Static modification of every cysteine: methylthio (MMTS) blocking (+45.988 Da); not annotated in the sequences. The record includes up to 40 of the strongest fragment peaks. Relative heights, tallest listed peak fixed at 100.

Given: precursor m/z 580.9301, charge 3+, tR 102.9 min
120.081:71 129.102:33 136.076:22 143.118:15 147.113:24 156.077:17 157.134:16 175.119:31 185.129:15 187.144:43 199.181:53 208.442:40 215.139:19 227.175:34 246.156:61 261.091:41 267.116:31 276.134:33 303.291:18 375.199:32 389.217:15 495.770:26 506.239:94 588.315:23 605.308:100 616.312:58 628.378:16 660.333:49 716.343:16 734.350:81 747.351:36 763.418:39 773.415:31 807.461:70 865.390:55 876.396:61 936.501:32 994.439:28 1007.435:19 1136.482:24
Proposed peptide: KQMEVMEMEVMEAR, probability 99%
Molecular formula: C70H121N19O24S4; Calculated mass: 1739.7715 Da; Matched intensity: 55%; Backbone bonds with an ion: 9 of 13; Measured neutral mass: 1739.768 Da; Residues whose order the peaks leave open: K1-V5
Fragment assignments:
b2-H2O++	120.081
y1+	175.119
y2+	246.156
ME internal	261.091
y3+	375.199
y4+	506.239
a5+	588.315
y5+	605.308
b5+	616.312
y6-H2O+	716.343
y6+	734.350
b6+	747.351
y7+	865.390
b7+	876.396
y8+	994.439
b8+	1007.435
b9+	1136.482

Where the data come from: This sample is of Mus musculus origin. Recorded for this sample: strain: TSGFP trophoblast stem cell line; material: trophoblast stem cells; genotype: Tbl1x-3xFlag overexpression; treatment: PD0325901; dose: 3 µM; extract: anti-FLAG co-immunoprecipitation of nuclear extract, on-bead digest; method: Q Exactive HF. The digesting enzyme was trypsin. Fragmentation technique: HCD.